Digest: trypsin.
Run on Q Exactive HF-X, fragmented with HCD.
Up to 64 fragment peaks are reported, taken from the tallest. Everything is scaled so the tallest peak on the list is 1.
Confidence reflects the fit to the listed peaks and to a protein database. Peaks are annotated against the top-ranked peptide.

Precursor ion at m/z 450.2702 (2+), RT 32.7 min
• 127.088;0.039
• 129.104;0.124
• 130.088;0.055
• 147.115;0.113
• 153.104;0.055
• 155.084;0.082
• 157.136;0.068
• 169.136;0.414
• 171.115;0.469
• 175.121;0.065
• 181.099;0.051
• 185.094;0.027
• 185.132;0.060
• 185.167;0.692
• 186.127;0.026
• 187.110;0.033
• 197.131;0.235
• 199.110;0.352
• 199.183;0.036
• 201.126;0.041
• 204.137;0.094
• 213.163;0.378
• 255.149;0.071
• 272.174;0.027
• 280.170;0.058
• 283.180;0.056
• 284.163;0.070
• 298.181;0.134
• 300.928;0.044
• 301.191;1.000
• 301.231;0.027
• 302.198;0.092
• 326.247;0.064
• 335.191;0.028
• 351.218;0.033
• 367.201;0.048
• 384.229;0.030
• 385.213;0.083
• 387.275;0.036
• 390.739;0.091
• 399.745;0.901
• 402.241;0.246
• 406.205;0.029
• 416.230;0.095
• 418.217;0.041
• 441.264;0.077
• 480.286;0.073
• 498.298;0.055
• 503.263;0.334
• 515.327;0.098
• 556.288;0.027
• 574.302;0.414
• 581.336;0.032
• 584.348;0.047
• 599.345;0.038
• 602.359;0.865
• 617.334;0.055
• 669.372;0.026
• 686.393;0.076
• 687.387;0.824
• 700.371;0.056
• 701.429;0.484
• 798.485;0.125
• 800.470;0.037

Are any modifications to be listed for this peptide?
No reportable modification.

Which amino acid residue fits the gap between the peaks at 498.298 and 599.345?
The gap is 101.047, which matches threonine (T), residue mass 101.048.

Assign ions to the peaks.
127.088 [int(PG-28)]; 129.104 [y1-18]; 130.088 [y1-17]; 147.115 [y1]; 155.084 [int(PG)]; 169.136 [int(PV-28)]; 171.115 [a2]; 181.099 [b2-18]; 186.127 [y2-18]; 187.110 [y2-17]; 197.131 [int(PV)]; 199.110 [b2]; 201.126 [int(SI)]; 204.137 [y2]; 280.170 [b3-18]; 283.180 [y3-18]; 284.163 [y3-17]; 298.181 [b3]; 301.191 [y3]; 351.218 [y7^2]; 367.201 [b4-18]; 384.229 [y4-18]; 385.213 [b4]; 390.739 [y8-18^2]; 399.745 [y8^2]; 402.241 [y4]; 441.264 [prec-18^2]; 480.286 [b5-18]; 498.298 [b5]; 515.327 [y5]; 581.336 [b6-18]; 584.348 [y6-18]; 599.345 [b6]; 602.359 [y6]; 701.429 [y7]; 798.485 [y8]

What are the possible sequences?
  TPVSITPGK 0.99
Likely interfering peptide: VILASGSPR (2+), giving 175.121 [y1]; 213.163 [b2]; 272.174 [y2]; 326.247 [b3]; 416.230 [y4]; 503.263 [y5]; 574.302 [y6]; 687.387 [y7]; 800.470 [y8]